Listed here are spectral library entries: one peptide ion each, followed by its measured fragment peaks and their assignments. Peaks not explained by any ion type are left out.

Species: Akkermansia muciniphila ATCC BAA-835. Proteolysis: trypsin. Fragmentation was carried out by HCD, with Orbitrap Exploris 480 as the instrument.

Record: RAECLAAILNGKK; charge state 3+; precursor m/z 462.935
828.440;23.3 [b8]
814.514;12.7 [y8]
800.443;7.7 [a8]
743.475;40.0 [y7]
726.449;2.6 [y7-NH3]
715.352;100.0 [b7]
687.358;17.9 [a7]
672.441;40.2 [y6]
644.318;77.4 [b6]
616.322;12.9 [a6]
573.281;66.6 [b5]
559.356;84.9 [y5]
545.285;14.1 [a5]
542.328;8.0 [y5-NH3]
460.196;39.0 [b4]
446.272;43.9 [y4]
432.203;3.7 [a4]
429.245;5.8 [y4-NH3]
407.761;4.9 [y8++]
372.241;7.0 [y7++]
358.180;6.9 [b7++]
357.189;8.6 [b3]
336.724;7.5 [y6++]
332.229;14.4 [y3]
322.662;7.7 [b6++]
300.169;6.7 [internal NGK]
287.145;3.4 [b5++]
285.155;2.9 [internal LNG]
280.181;6.0 [y5++]
275.208;5.7 [y2]
228.136;5.6 [internal LN]
227.175;3.7 [internal IL]
199.181;4.8 [internal IL-CO]
186.123;12.1 [internal GK]
185.129;6.3 [internal LA]
157.134;11.5 [internal LA-CO]
147.112;9.9 [y1]
130.087;3.3 [y1-NH3]
129.102;21.4 [y1-H2O]
Reliability: secure

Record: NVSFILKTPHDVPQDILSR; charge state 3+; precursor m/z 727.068
1378.713;11.6 [y12 13C]
1377.704;8.4 [y12]
1277.664;35.4 [y11 13C]
1276.664;26.9 [y11]
1042.548;10.9 [y9]
983.544;14.6 [y17++]
927.525;16.0 [y8]
828.459;68.8 [y7]
810.448;27.2 [y7-H2O]
809.943;14.3 [y14++]
753.908;14.4 [y13++ 13C]
753.405;10.7 [y13++]
638.837;9.1 [y11++]
626.840;10.5 [b11++]
488.317;16.4 [y4]
430.208;10.5 [b4-H2O]
414.733;16.7 [y7++]
348.192;16.1 [internal SFI]
301.151;9.4 [b3]
283.140;13.1 [b3-H2O]
214.119;40.3 [b2]
186.124;100.0 [a2]
175.119;8.6 [y1]
120.081;17.4 [F immonium]
110.071;11.9 [H immonium]
Reliability: secure

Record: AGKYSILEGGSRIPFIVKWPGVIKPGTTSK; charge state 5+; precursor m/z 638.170
1084.636;22.4 [y11]
856.502;10.0 [y24+++]
845.469;11.2 [b16++]
823.808;7.4 [b23+++]
818.804;14.3 [y23+++]
788.926;17.1 [b15++]
786.445;9.6 [b22+++ 13C]
786.115;6.1 [b22+++]
775.787;12.7 [y22+++]
749.439;6.5 [y14++]
733.423;14.6 [b7]
718.408;9.5 [y7]
700.391;24.1 [y7-H2O]
666.867;9.5 [b13++]
635.860;16.9 [y12++]
634.758;6.3 [precursor-NH3^5]
620.345;14.2 [b6]
590.314;50.7 [y6]
542.821;31.8 [y11++]
507.255;5.6 [b5]
420.224;9.9 [b4]
295.660;17.4 [y6++]
186.123;8.3 [internal GK]
159.092;8.0 [y3-H2O++]
147.113;6.0 [y1]
136.076;28.2 [Y immonium]
129.102;100.0 [y1-H2O]
120.081;5.7 [b3-H2O++]
Reliability: secure